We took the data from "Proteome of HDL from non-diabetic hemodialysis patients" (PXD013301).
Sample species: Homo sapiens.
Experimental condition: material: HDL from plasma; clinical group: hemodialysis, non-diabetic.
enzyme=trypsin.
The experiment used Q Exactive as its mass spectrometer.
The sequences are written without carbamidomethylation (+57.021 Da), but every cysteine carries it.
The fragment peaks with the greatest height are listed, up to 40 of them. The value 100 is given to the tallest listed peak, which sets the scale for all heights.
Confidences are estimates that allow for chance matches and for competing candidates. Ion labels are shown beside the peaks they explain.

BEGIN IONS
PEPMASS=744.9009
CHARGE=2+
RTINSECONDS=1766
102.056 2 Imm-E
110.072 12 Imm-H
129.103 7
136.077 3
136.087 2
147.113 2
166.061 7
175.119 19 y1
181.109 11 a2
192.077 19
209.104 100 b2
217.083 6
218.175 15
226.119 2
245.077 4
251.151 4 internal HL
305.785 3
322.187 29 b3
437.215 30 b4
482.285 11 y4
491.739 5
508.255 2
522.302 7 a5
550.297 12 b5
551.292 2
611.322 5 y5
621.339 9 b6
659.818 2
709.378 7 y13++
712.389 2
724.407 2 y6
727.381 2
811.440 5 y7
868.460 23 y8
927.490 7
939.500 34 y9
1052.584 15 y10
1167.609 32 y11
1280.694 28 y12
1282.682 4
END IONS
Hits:
1) AHLDIAGSLEGHLR, probability 99%
Calculated mass: 1487.7845 Da | Share of listed intensity explained: 80% | Bond coverage: 11 of 13 | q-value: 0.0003 | From protein: Apolipoprotein B-100 (APOB, P04114) | Measured neutral mass: 1487.787 Da | Order not fixed by the main ion series: G11-L13